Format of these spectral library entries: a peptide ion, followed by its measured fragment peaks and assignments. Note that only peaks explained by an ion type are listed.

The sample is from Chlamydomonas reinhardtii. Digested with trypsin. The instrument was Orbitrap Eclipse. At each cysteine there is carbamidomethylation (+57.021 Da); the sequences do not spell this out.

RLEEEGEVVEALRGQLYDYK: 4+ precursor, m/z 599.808
m/z 187.071; i 114; ann internal EG
m/z 201.123; i 122; ann internal EV-CO
m/z 229.118; i 124; ann internal EV
m/z 310.176; i 535; ann y2
m/z 399.235; i 107; ann b3
m/z 413.191; i 42; ann b7-H2O 2+
m/z 422.196; i 119; ann b7 2+
m/z 425.203; i 45; ann y3
m/z 471.730; i 45; ann b8 2+
m/z 500.283; i 74; ann a4
m/z 528.278; i 212; ann b4
m/z 578.311; i 100; ann y9 2+
m/z 588.265; i 64; ann y4
m/z 613.830; i 207; ann y10 2+
m/z 657.320; i 199; ann b5
m/z 678.351; i 633; ann y11 2+
m/z 678.852; i 999; ann y11 2+ M+1
m/z 714.341; i 316; ann b6
m/z 719.375; i 42; ann y12-NH3 2+
m/z 727.885; i 569; ann y12 2+
m/z 777.419; i 123; ann y13 2+
m/z 815.389; i 101; ann a7
m/z 825.370; i 43; ann b7-H2O
m/z 843.383; i 872; ann b7
m/z 914.460; i 94; ann a8
m/z 942.451; i 395; ann b8
m/z 1042.529; i 47; ann y8
Conf.: very high

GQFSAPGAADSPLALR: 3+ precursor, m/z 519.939
m/z 169.061; i 305; ann b2-NH3
m/z 175.119; i 174; ann y1
m/z 186.087; i 578; ann b2
m/z 285.192; i 406; ann y5 2+
m/z 297.156; i 144; ann internal APGA
m/z 328.708; i 143; ann y6 2+
m/z 359.240; i 248; ann y3
m/z 412.182; i 295; ann internal PGAAD
m/z 472.324; i 265; ann y4
m/z 474.199; i 107; ann b5-NH3
m/z 499.214; i 109; ann internal PGAADS
m/z 525.291; i 556; ann y11-H2O 2+
m/z 534.296; i 999; ann y11 2+
m/z 569.377; i 958; ann y5
m/z 569.814; i 192; ann y12 2+
m/z 656.409; i 678; ann y6
m/z 686.867; i 139; ann y14 2+
m/z 716.338; i 226; ann b8
m/z 771.435; i 620; ann y7
m/z 842.473; i 260; ann y8
m/z 970.532; i 237; ann y10
m/z 1067.583; i 156; ann y11
Conf.: very high

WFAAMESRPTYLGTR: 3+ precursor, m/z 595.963
m/z 159.092; i 609; ann imm W
m/z 175.119; i 175; ann y1
m/z 306.160; i 914; ann a2
m/z 334.155; i 418; ann b2
m/z 405.193; i 147; ann b3
m/z 525.789; i 173; ann y9 2+
m/z 590.310; i 94; ann y10 2+
m/z 655.830; i 179; ann y11 2+
m/z 691.349; i 265; ann y12 2+
m/z 726.867; i 999; ann y13 2+
m/z 800.402; i 120; ann y14 2+
m/z 807.436; i 225; ann y7
Conf.: very high